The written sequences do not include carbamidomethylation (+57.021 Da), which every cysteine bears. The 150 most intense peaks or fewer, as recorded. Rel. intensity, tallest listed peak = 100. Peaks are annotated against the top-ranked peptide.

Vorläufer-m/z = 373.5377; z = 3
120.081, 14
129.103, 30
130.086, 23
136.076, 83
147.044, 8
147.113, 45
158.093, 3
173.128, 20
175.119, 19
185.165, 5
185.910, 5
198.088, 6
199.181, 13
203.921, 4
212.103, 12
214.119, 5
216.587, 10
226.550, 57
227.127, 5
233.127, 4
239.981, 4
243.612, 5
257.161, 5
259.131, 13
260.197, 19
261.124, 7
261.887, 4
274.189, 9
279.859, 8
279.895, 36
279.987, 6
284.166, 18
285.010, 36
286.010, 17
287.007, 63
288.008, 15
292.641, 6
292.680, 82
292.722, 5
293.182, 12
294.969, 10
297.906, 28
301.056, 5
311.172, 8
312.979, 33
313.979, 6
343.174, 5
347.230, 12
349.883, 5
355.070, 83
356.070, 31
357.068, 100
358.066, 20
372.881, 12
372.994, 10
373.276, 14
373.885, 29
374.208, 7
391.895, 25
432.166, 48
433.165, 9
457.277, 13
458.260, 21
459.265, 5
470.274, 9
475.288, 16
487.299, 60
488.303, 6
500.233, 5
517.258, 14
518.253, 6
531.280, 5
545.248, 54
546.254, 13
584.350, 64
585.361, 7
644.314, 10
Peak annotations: y1 +K = 147.11; y2 +I = 260.20; y3 +S = 347.23; y4 +Q = 475.29; b3 +CRD = 432.17; b3++ = 216.59; b4 +L = 545.25; b5 +V = 644.31; y1-H2O = 129.10; y1-NH3 = 130.09; y4-H2O = 457.28; y4-NH3 = 458.26; a4 = 517.26; b3 isotope = 433.17; y4-NH3 isotope = 459.27; b4 isotope = 546.25
Shortlist:
1. CRDLVQSIK | almost certain
Modified residues: only the fixed ones
Calculated monoisotopic mass: 1117.5914 Da
Precursor error: -0.1 ppm
Bond coverage: 6 of 8
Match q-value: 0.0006
Neutral mass: 1117.591 Da

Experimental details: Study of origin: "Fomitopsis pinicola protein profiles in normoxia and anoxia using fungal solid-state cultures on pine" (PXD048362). Sample species: Fomitopsis pinicola. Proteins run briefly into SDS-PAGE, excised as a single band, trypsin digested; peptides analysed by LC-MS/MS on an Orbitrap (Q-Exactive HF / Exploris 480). Enzyme: trypsin. Mass spectrometer: Orbitrap Exploris 480.